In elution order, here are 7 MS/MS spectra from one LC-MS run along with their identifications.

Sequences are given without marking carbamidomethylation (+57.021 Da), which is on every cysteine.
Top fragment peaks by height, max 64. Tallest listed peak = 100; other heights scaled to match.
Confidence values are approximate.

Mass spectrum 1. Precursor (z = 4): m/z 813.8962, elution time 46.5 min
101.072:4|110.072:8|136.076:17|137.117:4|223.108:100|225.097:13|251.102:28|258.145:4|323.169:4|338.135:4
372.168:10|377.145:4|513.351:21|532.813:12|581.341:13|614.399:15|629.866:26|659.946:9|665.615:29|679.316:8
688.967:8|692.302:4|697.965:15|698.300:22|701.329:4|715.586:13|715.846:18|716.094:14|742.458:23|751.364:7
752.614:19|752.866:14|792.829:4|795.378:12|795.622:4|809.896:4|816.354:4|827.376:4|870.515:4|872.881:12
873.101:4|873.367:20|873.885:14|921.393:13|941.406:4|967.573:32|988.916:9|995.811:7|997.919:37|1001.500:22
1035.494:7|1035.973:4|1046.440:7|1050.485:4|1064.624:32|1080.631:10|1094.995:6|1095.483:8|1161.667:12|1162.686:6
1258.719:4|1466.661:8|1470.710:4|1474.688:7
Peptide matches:
- SYSGIEYHLYHYDHDNPPPPQQTPLRK: 90%
Monoisotopic mass: 3251.5425 Da | Protein's organism: Homo sapiens
Labelled peaks: 101.07 is imm(Q) | 110.07 is imm(H) | 136.08 is imm(Y) | 223.11 is a2+ | 251.10 is b2+ | 258.15 is int SGI | 323.17 is int PPQ | 338.14 is b3+ | 377.15 is b4-H2O+ | 513.35 is y4+ | 532.81 is y9++ | 581.34 is y10++ | 614.40 is y5+ | 629.87 is y11++ | 665.62 is b16+++ | 697.97 is b17+++ | 698.30 is b17+++ 13C | 742.46 is y6+ | 751.36 is y25++++ | 870.52 is y7+ | 967.57 is y8+ | 988.92 is b16-H2O++ | 997.92 is b16++ | 1001.50 is y25+++ | 1046.44 is b17++ | 1050.49 is b9+ | 1064.62 is y9+ | 1161.67 is y10+ | 1258.72 is y11+ | 1466.66 is b25-H2O++

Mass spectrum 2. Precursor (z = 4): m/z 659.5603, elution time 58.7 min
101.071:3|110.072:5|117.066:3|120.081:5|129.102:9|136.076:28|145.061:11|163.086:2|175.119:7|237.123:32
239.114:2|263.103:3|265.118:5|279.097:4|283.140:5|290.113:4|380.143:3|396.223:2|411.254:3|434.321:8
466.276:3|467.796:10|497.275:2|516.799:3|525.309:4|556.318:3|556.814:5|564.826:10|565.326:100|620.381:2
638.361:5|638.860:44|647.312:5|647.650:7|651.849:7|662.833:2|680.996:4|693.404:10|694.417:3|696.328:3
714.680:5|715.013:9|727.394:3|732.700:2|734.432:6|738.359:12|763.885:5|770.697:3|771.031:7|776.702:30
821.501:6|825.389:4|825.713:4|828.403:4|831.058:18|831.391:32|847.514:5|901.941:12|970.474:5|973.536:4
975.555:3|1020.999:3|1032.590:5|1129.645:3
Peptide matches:
- (+43.01)-TYDATTHFETTCDDIKNIYKR: 99%
Monoisotopic mass: 2634.2020 Da | Protein's organism: Homo sapiens
Labelled peaks: 110.07 is imm(H) | 117.07 is a1+ | 120.08 is imm(F) | 136.08 is imm(Y) | 145.06 is b1+ | 175.12 is y1+ | 290.11 is b2-H2O+ | 411.25 is y6++ | 466.28 is y3+ | 467.80 is y7++ | 516.80 is y8-NH3++ | 525.31 is y8++ | 647.31 is y15+++ | 647.65 is y15+++ 13C | 662.83 is y10++ | 681.00 is y16+++ | 693.40 is y5+ | 714.68 is y17+++ | 715.01 is y17+++ 13C | 738.36 is y18+++ | 763.89 is y12++ | 776.70 is y19+++ | 821.50 is y6+ | 828.40 is y13++ | 831.06 is y20+++ | 831.39 is y20+++ 13C | 901.94 is y14++ | 970.47 is y15++ | 1021.00 is y16++ | 1032.59 is y8-NH3+

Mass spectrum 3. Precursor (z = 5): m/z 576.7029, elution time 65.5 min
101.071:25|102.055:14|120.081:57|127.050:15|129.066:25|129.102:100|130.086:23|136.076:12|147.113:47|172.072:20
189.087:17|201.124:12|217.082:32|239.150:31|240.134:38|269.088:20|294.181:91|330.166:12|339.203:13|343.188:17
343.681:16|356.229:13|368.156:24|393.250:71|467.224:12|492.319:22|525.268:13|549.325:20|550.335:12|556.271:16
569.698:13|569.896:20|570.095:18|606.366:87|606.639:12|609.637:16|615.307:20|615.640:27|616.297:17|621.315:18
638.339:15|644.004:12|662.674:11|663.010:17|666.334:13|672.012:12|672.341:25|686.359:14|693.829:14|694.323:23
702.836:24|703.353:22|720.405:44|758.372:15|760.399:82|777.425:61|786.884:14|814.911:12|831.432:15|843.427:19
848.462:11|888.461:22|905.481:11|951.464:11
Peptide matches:
- QKVGELKDDDFEKISELGAGNGGVVFK: 90%
Monoisotopic mass: 2878.4713 Da | Protein's organism: Homo sapiens
Labelled peaks: 101.07 is a1+ | 102.06 is imm(E) | 120.08 is b2-H2O++ | 129.07 is int GA | 129.10 is y1-H2O+ | 130.09 is y1-NH3+ | 147.11 is y1+ | 172.07 is int GN | 189.09 is int SE-CO | 201.12 is int IS | 217.08 is int SE | 239.15 is b2-H2O+ | 240.13 is b2-NH3+ | 294.18 is y2+ | 330.17 is int ISE | 339.20 is b3-NH3+ | 356.23 is b3+ | 393.25 is y3+ | 492.32 is y4+ | 525.27 is b5-NH3+ | 556.27 is b10-NH3++ | 606.37 is y6+ | 621.32 is b16+++ | 693.83 is b12-H2O++ | 694.32 is b12-NH3++ | 702.84 is b12++ | 720.41 is y7+ | 758.37 is b13-NH3++ | 760.40 is y8-NH3+ | 777.43 is y8+ | 814.91 is b14-NH3++ | 831.43 is y9-NH3+ | 848.46 is y9+ | 888.46 is y10-NH3+ | 905.48 is y10+

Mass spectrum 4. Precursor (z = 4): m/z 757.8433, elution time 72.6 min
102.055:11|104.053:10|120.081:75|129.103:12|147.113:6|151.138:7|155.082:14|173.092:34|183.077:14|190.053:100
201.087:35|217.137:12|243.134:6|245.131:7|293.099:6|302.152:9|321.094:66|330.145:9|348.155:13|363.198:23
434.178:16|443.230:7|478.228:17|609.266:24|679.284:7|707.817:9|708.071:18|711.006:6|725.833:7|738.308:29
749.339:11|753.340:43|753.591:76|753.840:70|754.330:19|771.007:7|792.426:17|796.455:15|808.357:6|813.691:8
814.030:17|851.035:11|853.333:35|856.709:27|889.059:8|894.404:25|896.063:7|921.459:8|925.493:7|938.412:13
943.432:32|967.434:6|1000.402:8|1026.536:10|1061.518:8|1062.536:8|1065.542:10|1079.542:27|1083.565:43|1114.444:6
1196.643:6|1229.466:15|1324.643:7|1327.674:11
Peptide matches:
- EAFLEQFRKEDMFKDNFDEMDTSR: 99%
Monoisotopic mass: 3027.3379 Da | Protein's organism: Homo sapiens
Labelled peaks: 102.06 is a1+ | 104.05 is imm(M) | 120.08 is imm(F) | 173.09 is a2+ | 183.08 is b2-H2O+ | 201.09 is b2+ | 243.13 is int LE | 330.15 is b3-H2O+ | 348.16 is b3+ | 363.20 is y3+ | 443.23 is b4-H2O+ | 478.23 is y4+ | 609.27 is y5+ | 679.28 is y11++ | 707.82 is y22++++ | 708.07 is y22++++ 13C | 738.31 is y6+ | 753.34 is p-H2O++++ | 753.59 is p-NH3++++ | 753.84 is p-NH3++++ 13C | 771.01 is y18+++ | 813.69 is y19+++ | 814.03 is y19+++ 13C | 853.33 is y7+ | 856.71 is y20+++ | 894.40 is y21+++ | 943.43 is y22+++ | 1000.40 is y8+ | 1114.44 is y9+ | 1229.47 is y10+

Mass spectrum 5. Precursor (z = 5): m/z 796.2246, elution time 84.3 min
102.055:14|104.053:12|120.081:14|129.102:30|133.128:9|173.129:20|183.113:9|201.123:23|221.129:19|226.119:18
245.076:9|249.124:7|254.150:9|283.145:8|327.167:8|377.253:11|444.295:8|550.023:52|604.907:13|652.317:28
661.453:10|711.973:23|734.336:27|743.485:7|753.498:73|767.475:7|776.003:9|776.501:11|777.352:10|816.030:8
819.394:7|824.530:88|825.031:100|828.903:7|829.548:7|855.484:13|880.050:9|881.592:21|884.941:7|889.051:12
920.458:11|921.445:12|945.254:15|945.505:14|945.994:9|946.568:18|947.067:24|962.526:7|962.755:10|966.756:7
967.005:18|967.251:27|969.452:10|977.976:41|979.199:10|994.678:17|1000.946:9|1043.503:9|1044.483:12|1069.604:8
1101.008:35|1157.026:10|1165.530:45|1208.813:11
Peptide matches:
- LSAETINHHQQAHTSLADMDEPQTLTLLKPVLGVLR: 90%
Monoisotopic mass: 3976.0840 Da | Protein's organism: Homo sapiens
Labelled peaks: 102.06 is imm(E) | 104.05 is imm(M) | 173.13 is a2+ | 183.11 is b2-H2O+ | 201.12 is b2+ | 226.12 is int PQ | 245.08 is int DE | 254.15 is b3-H2O+ | 327.17 is int PQT | 377.25 is y7++ | 444.30 is y4+ | 550.02 is y15+++ | 604.91 is y11++ | 652.32 is b18+++ | 661.45 is y12++ | 711.97 is y13++ | 734.34 is b20+++ | 753.50 is y7+ | 776.00 is y14++ | 776.50 is y14++ 13C | 777.35 is b21+++ | 819.39 is b15-H2O++ | 824.53 is y15++ | 825.03 is y15++ 13C | 880.05 is y16-H2O++ | 881.59 is y8+ | 884.94 is b16++ | 889.05 is y16++ | 920.46 is b17++ | 946.57 is y17++ | 947.07 is y17++ 13C | 969.45 is b18-NH3++ | 977.98 is b18++ | 994.68 is y9+ | 1043.50 is b19++ | 1069.60 is y19++ | 1101.01 is b20++ | 1157.03 is b21-NH3++ | 1165.53 is b21++ | 1208.81 is y11+

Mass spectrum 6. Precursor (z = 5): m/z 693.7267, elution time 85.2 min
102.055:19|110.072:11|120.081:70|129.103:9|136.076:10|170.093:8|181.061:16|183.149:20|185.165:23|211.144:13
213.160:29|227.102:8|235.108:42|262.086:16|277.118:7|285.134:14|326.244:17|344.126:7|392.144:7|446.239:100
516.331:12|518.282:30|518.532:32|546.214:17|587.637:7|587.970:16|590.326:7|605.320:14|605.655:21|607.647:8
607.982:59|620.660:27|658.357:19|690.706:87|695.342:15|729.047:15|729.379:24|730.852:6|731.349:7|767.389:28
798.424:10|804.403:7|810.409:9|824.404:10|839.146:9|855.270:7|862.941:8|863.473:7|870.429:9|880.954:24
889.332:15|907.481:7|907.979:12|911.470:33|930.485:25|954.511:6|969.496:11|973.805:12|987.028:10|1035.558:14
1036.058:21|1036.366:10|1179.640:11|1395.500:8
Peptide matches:
- NM(+15.99)FHPMDFEDDPLVLNEIREDLRVECSK: 90%
Monoisotopic mass: 3463.5847 Da | Protein's organism: Homo sapiens
Labelled peaks: 102.06 is imm(E) | 110.07 is imm(H) | 120.08 is imm(F) | 129.10 is y1-H2O+ | 183.15 is int PL-CO | 185.17 is int LV-CO | 211.14 is int PL | 213.16 is int LV | 262.09 is b2+ | 277.12 is int FE | 285.13 is int FH | 326.24 is int LVL | 344.13 is int PMD | 392.14 is int DFE | 446.24 is y7++ | 546.21 is b4+ | 587.64 is y14+++ | 620.66 is y15+++ | 658.36 is y16+++ | 690.71 is y17+++ | 729.05 is y18+++ | 729.38 is y18+++ 13C | 767.39 is y12++ | 810.41 is y20+++ | 824.40 is y13++ | 880.95 is y14++ | 889.33 is b7+ | 930.49 is y15++ | 973.81 is y24+++ | 987.03 is y16++ | 1035.56 is y17++ | 1036.06 is y17++ 13C | 1395.50 is b11+

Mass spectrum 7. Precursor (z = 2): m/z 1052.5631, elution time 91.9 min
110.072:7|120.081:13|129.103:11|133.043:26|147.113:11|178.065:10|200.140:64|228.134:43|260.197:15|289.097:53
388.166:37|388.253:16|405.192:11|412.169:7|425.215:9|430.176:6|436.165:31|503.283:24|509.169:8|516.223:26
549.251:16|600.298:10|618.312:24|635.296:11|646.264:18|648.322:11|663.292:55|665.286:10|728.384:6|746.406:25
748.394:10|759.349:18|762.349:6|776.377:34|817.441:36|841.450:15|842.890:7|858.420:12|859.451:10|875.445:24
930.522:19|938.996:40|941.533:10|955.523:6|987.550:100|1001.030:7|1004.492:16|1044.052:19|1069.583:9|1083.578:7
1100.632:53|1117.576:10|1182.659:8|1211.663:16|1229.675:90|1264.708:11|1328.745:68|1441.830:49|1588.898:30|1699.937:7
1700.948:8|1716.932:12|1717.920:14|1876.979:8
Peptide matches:
- NICQFLVEIGLAKDDQLK: 99%
Monoisotopic mass: 2103.1034 Da | Protein's organism: Homo sapiens
Labelled peaks: 120.08 is imm(F) | 129.10 is y1-H2O+ | 133.04 is imm(C(cam)) | 147.11 is y1+ | 200.14 is a2+ | 228.13 is b2+ | 260.20 is y2+ | 289.10 is int CQ | 388.17 is b3+ | 388.25 is y3+ | 436.17 is int CQF | 503.28 is y4+ | 516.22 is b4+ | 549.25 is int ICQF | 600.30 is y5-H2O+ | 618.31 is y5+ | 635.30 is a5+ | 646.26 is b5-NH3+ | 663.29 is b5+ | 746.41 is y6+ | 759.35 is b6-NH3+ | 776.38 is b6+ | 817.44 is y7+ | 858.42 is b7-NH3+ | 875.45 is b7+ | 930.52 is y8+ | 939.00 is y16++ | 987.55 is y9+ | 1004.49 is b8+ | 1044.05 is p-NH3++ | 1100.63 is y10+ | 1117.58 is b9+ | 1211.66 is y11-H2O+ | 1229.68 is y11+ | 1328.75 is y12+ | 1441.83 is y13+ | 1588.90 is y14+ | 1699.94 is y15-NH3+ | 1700.95 is y15-NH3+ 13C | 1876.98 is y16+

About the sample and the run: The specimen is from Homo sapiens. The study asks which proteins lenalidomide targets for ubiquitination and degradation in myeloid cells relevant to del(5q) myelodysplastic syndrome. Triplex SILAC-labelled cells treated with DMSO or lenalidomide at several doses were mixed and analysed both after diGly (K-ε-GG) ubiquitin remnant enrichment and at the whole proteome level, each with two label-swapped replicates and basic reversed-phase fractionation. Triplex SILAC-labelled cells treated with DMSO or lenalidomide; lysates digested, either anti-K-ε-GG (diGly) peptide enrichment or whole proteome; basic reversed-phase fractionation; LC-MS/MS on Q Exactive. Conditions of this sample: extract: whole proteome; method: triplex SILAC (light/medium/heavy), basic reversed-phase fractionation, Q Exactive; silac mix: light DMSO, medium lenalidomide 1 uM, heavy lenalidomide 10 uM; fraction: 06. The digest was prepared with trypsin. Peptide fragmentation: HCD.